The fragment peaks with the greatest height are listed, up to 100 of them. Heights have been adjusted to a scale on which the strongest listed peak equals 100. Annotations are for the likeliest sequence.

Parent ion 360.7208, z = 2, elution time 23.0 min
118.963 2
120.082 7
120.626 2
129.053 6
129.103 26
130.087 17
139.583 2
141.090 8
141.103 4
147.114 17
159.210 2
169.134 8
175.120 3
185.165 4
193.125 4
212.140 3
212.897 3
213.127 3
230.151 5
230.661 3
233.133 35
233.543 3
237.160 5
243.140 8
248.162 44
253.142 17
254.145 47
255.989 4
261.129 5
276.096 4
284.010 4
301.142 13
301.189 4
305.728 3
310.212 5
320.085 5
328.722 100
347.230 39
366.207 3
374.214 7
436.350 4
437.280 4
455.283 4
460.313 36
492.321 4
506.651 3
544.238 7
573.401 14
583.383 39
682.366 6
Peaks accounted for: y1 at 147.114; y2 at 248.162; y3 at 347.230; y4 at 460.313; y4^2 at 230.661; y5 at 573.401; b2 at 261.129; b3 at 374.214; y1-18 at 129.103; y1-17 at 130.087; y2-18 at 230.151; b3-64 at 310.212; a2 at 233.133; prec-64^2 at 328.722
Best match: M[+15.9949]LLVTK
Reliability: 99%
Modified residues: oxidation on M1
Theoretical neutral mass: 719.4251 Da
Precursor error: +2.6 ppm
Explained intensity: 58%
Protein match: Ethanolamine-phosphate cytidylyltransferase (PCYT2, Q99447)
Position in protein: 153-158
Organism: Homo sapiens
Precursor neutral mass: 719.427 Da
Residues whose order the peaks leave open: none

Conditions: Source organism: Homo sapiens. The protein sample was treated with trypsin for digestion. The fragments were produced by HCD.